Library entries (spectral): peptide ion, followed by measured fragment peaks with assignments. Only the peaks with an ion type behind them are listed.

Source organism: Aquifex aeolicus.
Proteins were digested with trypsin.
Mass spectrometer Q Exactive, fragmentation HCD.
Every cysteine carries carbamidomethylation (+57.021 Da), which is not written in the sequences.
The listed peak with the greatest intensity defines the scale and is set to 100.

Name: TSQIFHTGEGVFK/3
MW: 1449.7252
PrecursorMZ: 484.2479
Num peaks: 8
161.09 100 a2
294.18 96 y2
437.73 55 y8^2
567.81 77 y10^2
623.32 91 y11-NH3^2
636.34 54 y6
737.38 78 y7
1021.51 61 y9
ID confidence: 0.99

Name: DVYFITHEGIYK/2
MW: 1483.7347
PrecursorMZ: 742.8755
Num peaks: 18
187.11 92 a2
215.10 53 b2
283.14 32 internal YF-CO
310.18 29 y2
311.14 27 internal YF
378.17 74 b3
480.28 19 y4
525.23 20 b4
554.29 22 y9^2
609.32 22 y5
635.83 34 y10^2
746.38 33 y6
847.43 100 y7
960.52 82 y8
1062.49 19 b9
1107.58 71 y9
1175.57 12 b10
1270.64 39 y10
ID confidence: 0.99

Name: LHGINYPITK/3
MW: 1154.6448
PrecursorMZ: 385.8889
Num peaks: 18
183.15 30 internal PI-CO
211.14 23 internal PI
215.14 8 internal IT
229.65 47 y4^2
248.16 90 y2
251.15 47 b2
308.17 37 b3
312.19 20 internal PIT
361.24 36 y3
393.26 10 a4
421.26 16 b4
422.21 16 internal HGIN
458.30 100 y4
507.30 14 a5
518.27 7 b5-NH3
535.30 80 b5
681.34 12 b6-NH3
698.36 17 b6
ID confidence: 0.99